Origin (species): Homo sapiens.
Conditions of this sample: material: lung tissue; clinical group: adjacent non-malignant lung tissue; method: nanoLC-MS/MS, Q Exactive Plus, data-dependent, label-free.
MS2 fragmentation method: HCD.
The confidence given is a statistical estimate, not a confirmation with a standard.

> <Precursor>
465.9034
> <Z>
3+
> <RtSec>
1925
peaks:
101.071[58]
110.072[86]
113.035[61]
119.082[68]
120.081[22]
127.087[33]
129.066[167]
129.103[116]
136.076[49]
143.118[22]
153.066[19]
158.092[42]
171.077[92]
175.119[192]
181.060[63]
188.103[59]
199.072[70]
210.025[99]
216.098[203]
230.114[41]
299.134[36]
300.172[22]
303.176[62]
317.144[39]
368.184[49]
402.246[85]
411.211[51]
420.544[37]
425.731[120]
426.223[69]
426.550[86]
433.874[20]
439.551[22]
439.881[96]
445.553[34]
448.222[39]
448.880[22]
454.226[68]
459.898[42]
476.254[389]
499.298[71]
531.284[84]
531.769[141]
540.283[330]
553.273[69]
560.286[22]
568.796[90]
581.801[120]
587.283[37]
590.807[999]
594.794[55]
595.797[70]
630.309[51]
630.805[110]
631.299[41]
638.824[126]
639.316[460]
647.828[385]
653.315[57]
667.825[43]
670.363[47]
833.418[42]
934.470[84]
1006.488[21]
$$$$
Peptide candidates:
- TNTQTYRENLR: very strong
Mods: none
Elemental formula: C57H94N20O21
Theoretical neutral mass: 1394.6902 Da
Intensity explained: 65%
Residues the ladder does not order: Y6-R7, N9-L10
Peak annotations: Imm-Q 101.071, Imm-Y 136.076, y1-NH3 158.092, y1 175.119, a2 188.103, b2-NH3 199.072, b2 216.098, int. TQ 230.114, b3-H2O 299.134, b3 317.144, y3 402.246, y6++ 425.731, precursor-H2O+++ 459.898, y7++ 476.254, y4 531.284, y8-NH3++ 531.769, y8++ 540.283, y9-H2O++ 581.801, y9++ 590.807, y10-H2O++ 638.824, y10-NH3++ 639.316, y10++ 647.828, y5-NH3 670.363, y6-NH3 833.418, y7-NH3 934.470